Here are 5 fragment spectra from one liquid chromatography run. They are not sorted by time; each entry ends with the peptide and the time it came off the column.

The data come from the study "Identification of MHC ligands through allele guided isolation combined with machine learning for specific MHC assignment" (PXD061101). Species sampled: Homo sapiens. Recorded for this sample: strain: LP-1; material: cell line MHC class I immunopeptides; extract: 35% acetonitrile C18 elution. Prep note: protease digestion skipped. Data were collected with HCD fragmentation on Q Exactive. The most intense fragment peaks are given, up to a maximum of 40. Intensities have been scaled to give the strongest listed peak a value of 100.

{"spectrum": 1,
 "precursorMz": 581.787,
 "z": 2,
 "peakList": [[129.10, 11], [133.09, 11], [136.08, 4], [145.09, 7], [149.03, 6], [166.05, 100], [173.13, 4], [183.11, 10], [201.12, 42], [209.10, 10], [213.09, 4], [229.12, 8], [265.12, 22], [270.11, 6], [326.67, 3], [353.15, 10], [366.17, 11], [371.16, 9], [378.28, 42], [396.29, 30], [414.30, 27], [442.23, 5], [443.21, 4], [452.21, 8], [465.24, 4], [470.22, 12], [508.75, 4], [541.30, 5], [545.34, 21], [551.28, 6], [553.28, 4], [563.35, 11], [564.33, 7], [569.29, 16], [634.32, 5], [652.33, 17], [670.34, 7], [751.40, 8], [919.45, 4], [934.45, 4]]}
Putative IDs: {"EVPDGTVVTVM[Oxidation]": "very high"}
Fragment annotation:
- 166.05: y1
- 201.12: a2
- 229.12: b2
- 265.12: y2
- 270.11: internal-PDG
- 366.17: y3
- 371.16: internal-PDGT
- 465.24: y4
- 470.22: internal-PDGTV
- 569.29: internal-PDGTVV
- 934.45: y9
Recorded at 45.4 min

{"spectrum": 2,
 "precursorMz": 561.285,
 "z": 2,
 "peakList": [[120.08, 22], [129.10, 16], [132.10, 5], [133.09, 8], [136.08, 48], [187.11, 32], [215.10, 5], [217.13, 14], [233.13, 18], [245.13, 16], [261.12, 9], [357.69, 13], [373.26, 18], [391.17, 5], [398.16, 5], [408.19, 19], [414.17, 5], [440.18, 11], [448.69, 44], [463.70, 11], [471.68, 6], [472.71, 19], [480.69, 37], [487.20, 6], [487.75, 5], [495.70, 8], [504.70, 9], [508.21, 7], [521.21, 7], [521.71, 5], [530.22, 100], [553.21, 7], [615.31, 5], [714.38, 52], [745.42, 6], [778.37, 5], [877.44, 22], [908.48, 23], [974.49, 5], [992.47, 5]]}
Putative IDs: {"FPYPEDVRV": "very high"}
Fragment annotation:
- 120.08: F immonium
- 136.08: Y immonium
- 217.13: a2
- 245.13: b2
- 357.69: y6^2
- 373.26: y3
- 487.75: y8^2
- 714.38: y6
- 877.44: y7
- 974.49: y8
Recorded at 59.5 min

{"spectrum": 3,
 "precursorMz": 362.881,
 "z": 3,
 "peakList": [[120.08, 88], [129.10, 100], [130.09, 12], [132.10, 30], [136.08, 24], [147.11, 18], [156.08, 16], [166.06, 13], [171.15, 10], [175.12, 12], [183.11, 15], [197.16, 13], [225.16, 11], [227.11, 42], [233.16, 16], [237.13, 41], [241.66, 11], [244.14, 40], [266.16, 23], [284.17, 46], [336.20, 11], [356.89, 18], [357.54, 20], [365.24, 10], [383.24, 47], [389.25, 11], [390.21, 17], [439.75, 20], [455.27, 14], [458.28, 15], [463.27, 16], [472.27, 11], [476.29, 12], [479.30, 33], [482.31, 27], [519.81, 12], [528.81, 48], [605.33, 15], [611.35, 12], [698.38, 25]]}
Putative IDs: {"KLFSEVVHK": "very high"}
Fragment annotation:
- 120.08: F immonium
- 129.10: y1-H2O
- 130.09: y1-NH3
- 147.11: y1
- 225.16: b2-NH3
- 241.66: y4^2
- 266.16: y2-H2O
- 284.17: y2
- 336.20: internal-VVH
- 383.24: y3
- 389.25: b3
- 458.28: b4-H2O
- 476.29: b4
- 482.31: y4
- 605.33: b5
- 611.35: y5
- 698.38: y6
Recorded at 20.5 min

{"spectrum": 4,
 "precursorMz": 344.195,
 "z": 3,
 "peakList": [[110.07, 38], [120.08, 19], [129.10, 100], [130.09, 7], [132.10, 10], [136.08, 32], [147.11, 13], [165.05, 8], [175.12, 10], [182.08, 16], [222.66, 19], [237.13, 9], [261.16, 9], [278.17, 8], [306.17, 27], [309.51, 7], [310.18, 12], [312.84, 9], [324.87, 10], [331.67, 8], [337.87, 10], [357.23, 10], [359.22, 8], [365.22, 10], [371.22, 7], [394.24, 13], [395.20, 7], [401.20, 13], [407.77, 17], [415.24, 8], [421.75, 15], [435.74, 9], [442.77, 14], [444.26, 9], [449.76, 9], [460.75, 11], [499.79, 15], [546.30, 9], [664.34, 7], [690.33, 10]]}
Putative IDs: {"NELKHVKY": "very high"}
Fragment annotation:
- 110.07: H immonium
- 136.08: Y immonium
- 182.08: y1
- 310.18: y2
- 394.24: y6^2
- 449.76: y7-H2O^2
- 546.30: y4
Recorded at 8.2 min

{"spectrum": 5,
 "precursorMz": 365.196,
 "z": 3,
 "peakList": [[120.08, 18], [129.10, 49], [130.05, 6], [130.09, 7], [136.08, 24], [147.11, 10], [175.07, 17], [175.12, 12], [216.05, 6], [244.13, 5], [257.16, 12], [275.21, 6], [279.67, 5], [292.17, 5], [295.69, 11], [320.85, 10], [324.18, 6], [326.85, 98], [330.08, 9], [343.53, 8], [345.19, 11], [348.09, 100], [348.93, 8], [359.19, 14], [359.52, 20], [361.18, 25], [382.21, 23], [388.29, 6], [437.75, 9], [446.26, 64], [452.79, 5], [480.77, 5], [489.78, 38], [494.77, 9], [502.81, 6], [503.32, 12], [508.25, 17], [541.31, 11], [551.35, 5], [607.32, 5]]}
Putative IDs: {"DSKRVFGER": "very high"}
Fragment annotation:
- 120.08: F immonium
- 175.07: a2
- 175.12: y1
- 244.13: b4^2
- 326.85: y8^3
- 359.19: precursor-H2O^3
- 359.52: precursor-NH3^3
- 361.18: y3
- 382.21: y6^2
- 437.75: y7-NH3^2
- 446.26: y7^2
- 480.77: y8-H2O^2
- 489.78: y8^2
- 508.25: y4
- 607.32: y5
Looks chimeric with: STRPVYLKK/3 at m/z 364.56, with y1 147.11, y2 275.21, b3 345.19, y3 388.29, b5 541.31, y4 551.35
Recorded at 1.3 min